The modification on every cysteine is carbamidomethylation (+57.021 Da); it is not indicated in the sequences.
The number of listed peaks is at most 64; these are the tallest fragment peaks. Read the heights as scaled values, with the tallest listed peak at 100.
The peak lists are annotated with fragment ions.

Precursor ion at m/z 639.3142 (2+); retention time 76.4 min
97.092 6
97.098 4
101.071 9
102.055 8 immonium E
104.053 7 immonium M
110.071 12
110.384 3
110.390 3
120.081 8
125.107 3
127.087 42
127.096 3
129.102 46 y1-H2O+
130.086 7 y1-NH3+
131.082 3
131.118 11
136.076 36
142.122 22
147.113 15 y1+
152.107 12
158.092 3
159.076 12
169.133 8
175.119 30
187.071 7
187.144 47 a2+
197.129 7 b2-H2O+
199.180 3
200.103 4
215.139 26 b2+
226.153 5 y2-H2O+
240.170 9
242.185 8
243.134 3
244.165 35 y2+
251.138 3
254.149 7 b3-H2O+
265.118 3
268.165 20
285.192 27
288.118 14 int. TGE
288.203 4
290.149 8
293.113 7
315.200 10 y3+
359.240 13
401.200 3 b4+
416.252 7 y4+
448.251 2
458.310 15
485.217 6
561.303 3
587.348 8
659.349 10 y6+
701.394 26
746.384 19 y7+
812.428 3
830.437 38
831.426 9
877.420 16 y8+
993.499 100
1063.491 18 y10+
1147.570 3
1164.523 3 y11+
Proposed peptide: LTGEMSGWTAPK (confidence 0.99)
PTMs: none
Chemical formula: C56H88N14O18S
Monoisotopic mass: 1276.6122 Da
Bonds covered: 9 of 11
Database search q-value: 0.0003
Residues whose order the peaks leave open: G3-E4, G7-W8

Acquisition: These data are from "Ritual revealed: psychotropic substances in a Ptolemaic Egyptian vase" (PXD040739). Sample details: material: archaeological vase residue (pulverized pottery); extract: SDS digest with trypsin (S-Trap). Proteolytic enzyme: trypsin. Mass spectrometer Q Exactive Plus, fragmentation HCD.